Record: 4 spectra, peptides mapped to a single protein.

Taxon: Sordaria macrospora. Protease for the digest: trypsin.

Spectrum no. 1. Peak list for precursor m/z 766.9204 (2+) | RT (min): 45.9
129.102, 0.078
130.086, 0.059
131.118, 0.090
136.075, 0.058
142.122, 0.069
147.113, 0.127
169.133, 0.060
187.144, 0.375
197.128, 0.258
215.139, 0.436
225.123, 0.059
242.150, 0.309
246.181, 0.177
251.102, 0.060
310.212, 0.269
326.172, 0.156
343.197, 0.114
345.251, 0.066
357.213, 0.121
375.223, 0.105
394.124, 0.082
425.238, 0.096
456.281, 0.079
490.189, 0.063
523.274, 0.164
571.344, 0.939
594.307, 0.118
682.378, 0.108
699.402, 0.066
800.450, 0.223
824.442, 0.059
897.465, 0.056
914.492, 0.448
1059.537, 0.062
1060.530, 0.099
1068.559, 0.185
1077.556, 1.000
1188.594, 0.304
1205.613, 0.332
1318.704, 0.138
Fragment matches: 147.11 y1 +K; 246.18 y2 +V; 375.22 y3 +E; 571.34 y5 +PV; 699.40 y6 +Q; 800.45 y7 +T; 914.49 y8 +N; 1077.56 y9 +Y; 1205.61 y10 +Q; 1318.70 y11 +I; 215.14 b2 +IT; 456.28 b4 +IQ; 1059.54 b9; 129.10 y1-H2O; 130.09 y1-NH3; 357.21 y3-H2O; 682.38 y6-NH3; 897.47 y8-NH3; 1060.53 y9-NH3; 1188.59 y10-NH3; 594.31 y10-H2O++; 197.13 b2-H2O; 310.21 b3-H2O; 187.14 a2; 242.15 int(IQ); 326.17 int(PVE); 343.20 int(TIQ); 425.24 int(PVEV); 136.08 immonium Y
Call: ITIQYNTQPVEVK, probability 99%

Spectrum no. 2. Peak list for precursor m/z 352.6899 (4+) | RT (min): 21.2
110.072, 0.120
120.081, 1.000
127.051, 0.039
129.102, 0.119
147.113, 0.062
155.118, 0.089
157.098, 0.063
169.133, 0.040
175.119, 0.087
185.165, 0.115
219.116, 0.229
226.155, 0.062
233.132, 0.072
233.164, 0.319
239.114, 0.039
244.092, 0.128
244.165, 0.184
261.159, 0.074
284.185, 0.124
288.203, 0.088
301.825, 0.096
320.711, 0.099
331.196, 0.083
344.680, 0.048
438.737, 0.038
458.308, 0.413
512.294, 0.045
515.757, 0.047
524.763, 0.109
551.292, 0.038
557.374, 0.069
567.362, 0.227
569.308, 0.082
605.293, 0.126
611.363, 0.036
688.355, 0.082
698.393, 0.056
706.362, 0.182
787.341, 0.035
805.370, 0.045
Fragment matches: 147.11 y1 +K; 244.17 y2 +P; 331.20 y3 +S; 569.31 y5 +TH; 706.36 y6 +H; 438.74 y8++ +AV; 524.76 y10++ +GD; 261.16 b2 +FL; 129.10 y1-H2O; 226.16 y2-H2O; 157.10 y3-H2O++; 551.29 y5-H2O; 688.36 y6-H2O; 344.68 y6-H2O++; 515.76 y10-H2O++; 233.16 a2; 239.11 int(HT); 244.09 int(GDA); 110.07 immonium H; 120.08 immonium F
Call: FLVGDAVHTHSPK, probability 99%

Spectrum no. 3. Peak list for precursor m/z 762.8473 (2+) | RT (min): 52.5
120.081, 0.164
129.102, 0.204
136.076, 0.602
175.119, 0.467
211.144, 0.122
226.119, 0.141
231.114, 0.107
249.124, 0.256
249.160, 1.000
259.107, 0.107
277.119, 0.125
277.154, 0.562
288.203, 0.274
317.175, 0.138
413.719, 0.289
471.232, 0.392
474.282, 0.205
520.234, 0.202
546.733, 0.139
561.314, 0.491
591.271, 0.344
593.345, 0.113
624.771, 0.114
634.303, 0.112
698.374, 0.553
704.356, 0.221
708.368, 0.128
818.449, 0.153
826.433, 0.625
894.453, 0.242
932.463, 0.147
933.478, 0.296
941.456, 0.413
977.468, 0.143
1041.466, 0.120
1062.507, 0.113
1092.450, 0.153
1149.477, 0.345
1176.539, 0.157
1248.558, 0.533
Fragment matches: 175.12 y1 +R; 288.20 y2 +L; 474.28 y3 +W; 561.31 y4 +S; 698.37 y5 +H; 826.43 y7 +GA; 413.72 y7++; 941.46 y8 +D; 471.23 y8++; 1092.45 y9 +C[Trioxidation]; 546.73 y9++; 1149.48 y10 +G; 1248.56 y11 +V; 624.77 y11++; 277.15 b2 +YI; 249.16 a2; 136.08 immonium Y
Call: YIVGC[Trioxidation]DGAHSWLR, probability 90%

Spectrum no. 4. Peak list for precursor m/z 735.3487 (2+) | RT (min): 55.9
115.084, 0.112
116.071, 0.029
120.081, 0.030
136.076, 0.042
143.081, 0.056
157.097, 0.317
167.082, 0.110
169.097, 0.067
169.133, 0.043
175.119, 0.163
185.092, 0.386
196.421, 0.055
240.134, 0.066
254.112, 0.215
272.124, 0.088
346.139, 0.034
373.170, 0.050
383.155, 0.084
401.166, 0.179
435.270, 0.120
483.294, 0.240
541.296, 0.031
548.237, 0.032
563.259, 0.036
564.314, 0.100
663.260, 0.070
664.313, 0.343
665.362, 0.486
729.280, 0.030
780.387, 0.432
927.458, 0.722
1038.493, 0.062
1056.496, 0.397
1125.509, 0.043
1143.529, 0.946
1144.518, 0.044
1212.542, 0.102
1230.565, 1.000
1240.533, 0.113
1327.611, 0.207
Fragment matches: 175.12 y1 +R; 435.27 y3 +FL; 564.31 y4 +E; 665.36 y5 +T; 780.39 y6 +D; 927.46 y7 +F; 1056.50 y8 +E; 1143.53 y9 +S; 1230.57 y10 +S; 1327.61 y11 +P; 664.31 y11++; 143.08 b2 +AA; 240.13 b3 +P; 1038.49 y8-H2O; 563.26 y9-H2O++; 1212.54 y10-H2O; 157.10 int(PS-CO); 167.08 int(PS-H2O); 169.10 int(AP); 185.09 int(PS); 254.11 int(PSS-H2O); 272.12 int(PSS); 401.17 int(PSSE); 548.24 int(PSSEF); 663.26 int(PSSEFD); 120.08 immonium F
Call: AAPSSEFDTEFLR, probability 99%

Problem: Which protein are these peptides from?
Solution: Phenol 2-monooxygenase (SMACR_03046, A0A8S8ZU06).

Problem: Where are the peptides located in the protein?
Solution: ITIQYNTQPVEVK (130-142), YIVGCDGAHSWLR (197-209), FLVGDAVHTHSPK (327-339), AAPSSEFDTEFLR (404-416).

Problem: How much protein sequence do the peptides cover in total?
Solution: The peptides include 52 of the 628 residues of the protein (8%).